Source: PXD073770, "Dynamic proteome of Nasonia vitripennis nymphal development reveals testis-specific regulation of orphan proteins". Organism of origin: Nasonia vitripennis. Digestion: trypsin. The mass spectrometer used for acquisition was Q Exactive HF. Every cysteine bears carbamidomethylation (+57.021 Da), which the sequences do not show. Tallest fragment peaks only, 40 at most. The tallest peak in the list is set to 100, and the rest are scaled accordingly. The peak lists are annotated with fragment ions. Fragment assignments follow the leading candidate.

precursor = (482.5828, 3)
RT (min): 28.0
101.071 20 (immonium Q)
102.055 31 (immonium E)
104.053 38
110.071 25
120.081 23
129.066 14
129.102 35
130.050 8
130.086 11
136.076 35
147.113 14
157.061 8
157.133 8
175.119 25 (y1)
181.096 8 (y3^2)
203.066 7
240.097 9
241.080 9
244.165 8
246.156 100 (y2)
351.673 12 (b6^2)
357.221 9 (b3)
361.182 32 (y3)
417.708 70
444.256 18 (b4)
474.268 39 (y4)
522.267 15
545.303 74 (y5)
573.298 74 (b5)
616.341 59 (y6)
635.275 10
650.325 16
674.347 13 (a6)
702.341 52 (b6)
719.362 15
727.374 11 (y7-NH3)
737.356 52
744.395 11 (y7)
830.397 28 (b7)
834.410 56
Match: RLSSEEQAALDAR - confident
Formula: C58H100N20O23 | Theoretical neutral mass: 1444.7270 Da | Mass error: -0.3 ppm | Intensity explained: 56% | Backbone bonds with an ion: 10 of 12 | Source protein: RRM domain-containing protein (A0A7M7Q6E7) | Position in protein: 321-333 | Protein's organism: Nasonia vitripennis | Neutral mass: 1444.727 Da